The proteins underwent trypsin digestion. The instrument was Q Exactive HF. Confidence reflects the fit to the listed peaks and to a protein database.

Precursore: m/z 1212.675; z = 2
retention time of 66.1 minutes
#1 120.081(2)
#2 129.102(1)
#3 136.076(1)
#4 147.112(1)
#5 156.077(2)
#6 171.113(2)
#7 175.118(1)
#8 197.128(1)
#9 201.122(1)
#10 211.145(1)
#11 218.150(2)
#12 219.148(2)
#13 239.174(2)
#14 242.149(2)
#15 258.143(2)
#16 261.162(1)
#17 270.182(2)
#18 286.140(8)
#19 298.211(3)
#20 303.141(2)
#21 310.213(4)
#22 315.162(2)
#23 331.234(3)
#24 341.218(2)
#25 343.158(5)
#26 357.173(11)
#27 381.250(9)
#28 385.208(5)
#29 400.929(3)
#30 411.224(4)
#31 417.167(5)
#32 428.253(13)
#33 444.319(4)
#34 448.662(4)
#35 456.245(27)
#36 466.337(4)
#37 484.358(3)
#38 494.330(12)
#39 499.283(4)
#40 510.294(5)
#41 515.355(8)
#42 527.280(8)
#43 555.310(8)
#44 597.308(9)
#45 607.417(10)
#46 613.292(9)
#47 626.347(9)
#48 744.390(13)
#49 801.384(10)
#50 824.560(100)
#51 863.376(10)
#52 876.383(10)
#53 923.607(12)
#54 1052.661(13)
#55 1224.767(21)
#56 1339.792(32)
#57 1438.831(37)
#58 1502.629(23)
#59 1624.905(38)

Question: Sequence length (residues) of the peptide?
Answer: It contains 24 residues.

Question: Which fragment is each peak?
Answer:
147.112 → y1
218.150 → y2
331.234 → y3
444.319 → y4
515.355 → y5
824.560 → y8
1052.661 → y10
1224.767 → y12
1339.792 → y13
1438.831 → y14
1624.905 → y15
171.113 → b2
286.140 → b3
343.158 → b4
456.245 → b5
555.310 → b6
626.347 → b7
129.102 → y1-H2O
201.122 → y2-NH3
258.143 → a3
428.253 → a5
197.128 → internal VP
270.182 → internal GLV
298.211 → internal LAI
310.213 → internal PVL
341.218 → internal GLVA
381.250 → internal PVLA
385.208 → internal VDGL
494.330 → internal PVLAI
607.417 → internal PVLAIL

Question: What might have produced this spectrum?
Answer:
1) AVDGLVASSWVDTAEVPVLAILAK (prob. 99%)

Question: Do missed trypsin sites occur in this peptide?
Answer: No site was missed.

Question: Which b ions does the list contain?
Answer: b2, b3, b4, b5, b6 and b7.

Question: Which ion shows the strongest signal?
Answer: The ion at m/z 824.560 is y8, corresponding to the last 8 residues (PVLAILAK), charge 1+.

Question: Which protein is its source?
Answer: Uncharacterized protein (PPAR00522_LOCUS17100, A0A7S0YMV7, Polytomella parva), residues 375 to 398.